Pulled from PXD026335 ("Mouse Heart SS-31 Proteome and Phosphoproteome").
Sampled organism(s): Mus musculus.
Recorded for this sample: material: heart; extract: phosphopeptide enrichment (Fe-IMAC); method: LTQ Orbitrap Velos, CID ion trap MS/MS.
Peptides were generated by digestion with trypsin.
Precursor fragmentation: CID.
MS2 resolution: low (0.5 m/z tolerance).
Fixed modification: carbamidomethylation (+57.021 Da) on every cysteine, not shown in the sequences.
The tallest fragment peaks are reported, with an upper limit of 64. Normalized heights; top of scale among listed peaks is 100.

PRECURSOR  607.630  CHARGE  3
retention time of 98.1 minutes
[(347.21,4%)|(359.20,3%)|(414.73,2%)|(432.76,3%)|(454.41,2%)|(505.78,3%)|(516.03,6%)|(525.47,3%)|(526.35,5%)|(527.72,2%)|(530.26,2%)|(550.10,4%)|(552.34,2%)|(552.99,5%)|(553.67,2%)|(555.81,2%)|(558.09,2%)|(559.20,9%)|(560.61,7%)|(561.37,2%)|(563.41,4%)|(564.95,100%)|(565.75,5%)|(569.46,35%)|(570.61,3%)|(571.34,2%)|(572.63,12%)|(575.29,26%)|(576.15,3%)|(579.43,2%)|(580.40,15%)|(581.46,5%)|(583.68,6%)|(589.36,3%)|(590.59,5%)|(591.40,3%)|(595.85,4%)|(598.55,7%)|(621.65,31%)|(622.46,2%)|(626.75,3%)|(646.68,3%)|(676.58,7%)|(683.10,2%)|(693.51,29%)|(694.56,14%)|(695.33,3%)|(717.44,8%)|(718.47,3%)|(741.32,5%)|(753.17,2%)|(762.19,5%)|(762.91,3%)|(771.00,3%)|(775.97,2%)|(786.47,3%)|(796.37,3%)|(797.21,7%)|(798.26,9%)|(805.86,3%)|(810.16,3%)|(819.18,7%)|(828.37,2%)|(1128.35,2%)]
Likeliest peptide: ILNPAAIPEGQFIDS(ph)R [highly likely]
Formula: C78H126N21O27P | Calculated monoisotopic mass: 1819.8870 Da | Explained intensity: 54%
Peak labels: b6-NH3 at 563.41, y9(2+) at 564.95, y10-H3PO4(2+) at 572.63, precursor-H3PO4(3+) at 575.29, b6 at 580.40, b6 iso1 at 581.46, y10(2+) at 621.65, b7 at 693.51, b7 iso1 at 694.56, y5 at 717.44, y5 iso1 at 718.47, y14(2+) at 798.26